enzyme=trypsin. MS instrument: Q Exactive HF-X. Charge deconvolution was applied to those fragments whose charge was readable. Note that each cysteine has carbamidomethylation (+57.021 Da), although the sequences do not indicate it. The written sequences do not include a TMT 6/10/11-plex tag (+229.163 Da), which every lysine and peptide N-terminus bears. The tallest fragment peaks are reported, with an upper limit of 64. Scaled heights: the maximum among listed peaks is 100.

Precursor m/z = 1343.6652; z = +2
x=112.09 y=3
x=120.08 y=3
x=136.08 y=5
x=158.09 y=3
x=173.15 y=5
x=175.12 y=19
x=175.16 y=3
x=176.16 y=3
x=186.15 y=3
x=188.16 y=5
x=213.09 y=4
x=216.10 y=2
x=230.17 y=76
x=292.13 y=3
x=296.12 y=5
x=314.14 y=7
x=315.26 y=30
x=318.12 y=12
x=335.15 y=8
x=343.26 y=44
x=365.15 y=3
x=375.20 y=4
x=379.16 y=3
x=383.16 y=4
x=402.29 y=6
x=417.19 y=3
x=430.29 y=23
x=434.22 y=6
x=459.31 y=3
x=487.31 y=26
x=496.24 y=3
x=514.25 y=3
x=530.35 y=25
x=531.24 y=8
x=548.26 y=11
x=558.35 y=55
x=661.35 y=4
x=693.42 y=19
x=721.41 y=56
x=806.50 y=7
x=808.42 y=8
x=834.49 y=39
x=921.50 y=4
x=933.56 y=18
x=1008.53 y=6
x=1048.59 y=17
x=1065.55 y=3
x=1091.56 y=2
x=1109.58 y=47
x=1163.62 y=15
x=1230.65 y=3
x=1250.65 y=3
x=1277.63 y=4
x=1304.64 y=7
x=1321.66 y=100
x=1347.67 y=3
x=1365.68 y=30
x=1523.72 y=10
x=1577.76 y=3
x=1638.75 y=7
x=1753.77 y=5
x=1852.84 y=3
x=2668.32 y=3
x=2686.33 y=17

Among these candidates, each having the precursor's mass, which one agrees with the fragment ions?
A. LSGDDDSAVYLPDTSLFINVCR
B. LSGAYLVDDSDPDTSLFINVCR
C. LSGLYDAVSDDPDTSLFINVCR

B, i.e. LSGAYLVDDSDPDTSLFINVCR.

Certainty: very high
Annotation:
112.09  Imm-R-NH3
120.08  Imm-F
136.08  Imm-Y
158.09  y1-NH3
175.12  y1
213.09  DP internal
216.10  SGA internal
230.17  tag ion
292.13  GAY internal
296.12  PDT-H2O internal
314.14  PDT internal
315.26  a1
318.12  y2-NH3
335.15  y2
343.26  b1
375.20  FIN internal
379.16  SGAY internal
402.29  a2
417.19  y3-NH3
430.29  b2
434.22  y3
459.31  a3
487.31  b3
514.25  PDTSL internal
530.35  a4
531.24  y4-NH3
548.26  y4
558.35  b4
661.35  y5
693.42  a5
721.41  b5
806.50  a6
808.42  y6
834.49  b6
921.50  y7
933.56  b7
1008.53  y8
1048.59  b8
1091.56  y9-H2O
1109.58  y9
1163.62  b9
1250.65  b10
1304.64  y11-NH3
1321.66  y11
1347.67  b11-H2O
1365.68  b11
1523.72  y13
1577.76  b13
1638.75  y14
1753.77  y15
1852.84  y16
2686.33  prec